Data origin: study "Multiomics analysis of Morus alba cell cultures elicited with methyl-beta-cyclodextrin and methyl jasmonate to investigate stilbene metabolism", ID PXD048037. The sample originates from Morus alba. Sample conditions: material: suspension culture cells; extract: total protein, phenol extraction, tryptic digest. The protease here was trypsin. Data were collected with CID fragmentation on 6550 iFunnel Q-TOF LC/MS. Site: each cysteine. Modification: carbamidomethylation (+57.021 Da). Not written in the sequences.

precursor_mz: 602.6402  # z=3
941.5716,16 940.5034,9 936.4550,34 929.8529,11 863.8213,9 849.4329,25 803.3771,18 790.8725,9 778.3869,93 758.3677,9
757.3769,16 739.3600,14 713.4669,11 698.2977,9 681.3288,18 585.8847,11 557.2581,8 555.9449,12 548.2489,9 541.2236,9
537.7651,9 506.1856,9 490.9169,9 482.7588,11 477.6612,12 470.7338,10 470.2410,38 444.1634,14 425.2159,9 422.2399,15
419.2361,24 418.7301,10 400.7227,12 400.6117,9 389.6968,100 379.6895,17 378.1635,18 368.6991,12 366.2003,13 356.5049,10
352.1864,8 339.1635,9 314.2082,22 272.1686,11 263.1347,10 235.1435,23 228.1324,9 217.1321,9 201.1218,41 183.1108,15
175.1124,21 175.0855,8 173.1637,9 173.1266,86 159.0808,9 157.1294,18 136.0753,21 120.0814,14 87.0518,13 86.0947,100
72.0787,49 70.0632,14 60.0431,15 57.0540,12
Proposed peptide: SIIAEENLSAPFDFPR (very high)
Mods: none
Formula: C82H124N20O26
Mass error: -0.4 ppm
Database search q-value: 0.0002
Source protein: Putative calcium-binding protein CML13 (L484_028074, W9S7W2)
Neutral mass: 1804.899 Da
Residues the ladder does not order: S1-I2, A4-N7, F12-D13, P15-R16
Labelled peaks: 60.0431 = imm S, 70.0632 = imm P, 86.0947 = imm L/I, 120.0814 = imm F, 173.1266 = a2, 183.1108 = b2-H2O, 201.1218 = b2, 228.1324 = int NL, 272.1686 = y2, 314.2082 = b3, 389.6968 = y6++, 419.2361 = y3, 425.2159 = y7++, 681.3288 = y5, 739.3600 = b7-H2O, 757.3769 = b7, 778.3869 = y6, 849.4329 = y7, 936.4550 = y8